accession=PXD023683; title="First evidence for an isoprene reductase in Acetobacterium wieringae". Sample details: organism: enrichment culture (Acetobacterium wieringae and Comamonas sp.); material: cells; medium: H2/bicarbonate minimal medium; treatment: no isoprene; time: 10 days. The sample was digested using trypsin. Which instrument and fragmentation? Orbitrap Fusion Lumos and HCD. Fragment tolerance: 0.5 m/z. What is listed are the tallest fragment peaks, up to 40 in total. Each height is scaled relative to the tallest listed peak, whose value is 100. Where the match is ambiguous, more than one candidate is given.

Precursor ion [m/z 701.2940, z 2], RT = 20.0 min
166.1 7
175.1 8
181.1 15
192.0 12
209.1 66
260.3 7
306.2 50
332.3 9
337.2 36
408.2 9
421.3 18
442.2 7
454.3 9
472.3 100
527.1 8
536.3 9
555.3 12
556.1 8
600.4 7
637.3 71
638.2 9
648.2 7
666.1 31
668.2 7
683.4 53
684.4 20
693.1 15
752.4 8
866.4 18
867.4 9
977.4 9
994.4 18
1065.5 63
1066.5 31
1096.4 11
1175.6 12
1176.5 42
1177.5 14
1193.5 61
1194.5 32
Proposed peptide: AHQAQNDTDDMR (prob. 99%)
PTMs: none
Calculated monoisotopic mass: 1400.5739 Da
Mass error: -0.3 ppm
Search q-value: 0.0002
Order not shown by the fragments: Q5-N6, T8-D9
Assignments:
m/z 175.1: y1
m/z 306.2: y2
m/z 421.3: y3
m/z 637.3: y5
m/z 752.4: y6
m/z 994.4: y8
m/z 1065.5: y9
m/z 1193.5: y10
m/z 666.1: y11++
m/z 209.1: b2
m/z 337.2: b3
m/z 408.2: b4
m/z 1096.4: b10
m/z 977.4: y8-NH3
m/z 1175.6: y10-H2O
m/z 1176.5: y10-NH3
m/z 181.1: a2
m/z 536.3: y4 or b5
m/z 866.4: y7 or b8
m/z 693.1: precursor-NH3++
m/z 638.2: y5 iso1
m/z 1066.5: y9 iso1
m/z 1177.5: y10-NH3 iso1
m/z 1194.5: y10 iso1